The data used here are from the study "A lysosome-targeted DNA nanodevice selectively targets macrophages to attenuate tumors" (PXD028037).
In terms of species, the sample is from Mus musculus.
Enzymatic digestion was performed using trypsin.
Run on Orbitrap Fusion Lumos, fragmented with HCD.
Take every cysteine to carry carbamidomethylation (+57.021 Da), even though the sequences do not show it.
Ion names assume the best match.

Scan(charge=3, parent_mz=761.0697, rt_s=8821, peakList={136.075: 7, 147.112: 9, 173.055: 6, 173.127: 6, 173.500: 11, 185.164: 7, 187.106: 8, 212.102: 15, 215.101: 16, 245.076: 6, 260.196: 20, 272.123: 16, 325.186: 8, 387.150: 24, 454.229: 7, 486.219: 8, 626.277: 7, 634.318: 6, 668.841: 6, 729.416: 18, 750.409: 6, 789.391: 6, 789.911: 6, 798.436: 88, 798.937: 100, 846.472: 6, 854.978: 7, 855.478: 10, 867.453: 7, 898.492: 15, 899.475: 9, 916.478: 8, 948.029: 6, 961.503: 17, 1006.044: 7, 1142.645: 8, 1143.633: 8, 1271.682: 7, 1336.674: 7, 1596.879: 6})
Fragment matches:
147.112: y1
260.196: y2
729.416: y7
1142.645: y11
1271.682: y12
798.436: y15++
854.978: y16++
898.492: y17++
948.029: y18++
173.055: b2
272.123: b3
387.150: b4
486.219: b5
789.911: y15-NH3++
846.472: y16-NH3++
187.106: internal VS
212.102: internal PN
215.101: internal DV
325.186: internal IPN
454.229: internal PNIE
626.277: internal PNIEGD
798.937: y15++ 13C
855.478: y16++ 13C
Possible sequences:
1. GDVDVSIPNIEGDLKGPSLDIK: 0.99
Modifications: none | Molecular formula: C99H165N25O36 | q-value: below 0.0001 | Organism: Mus musculus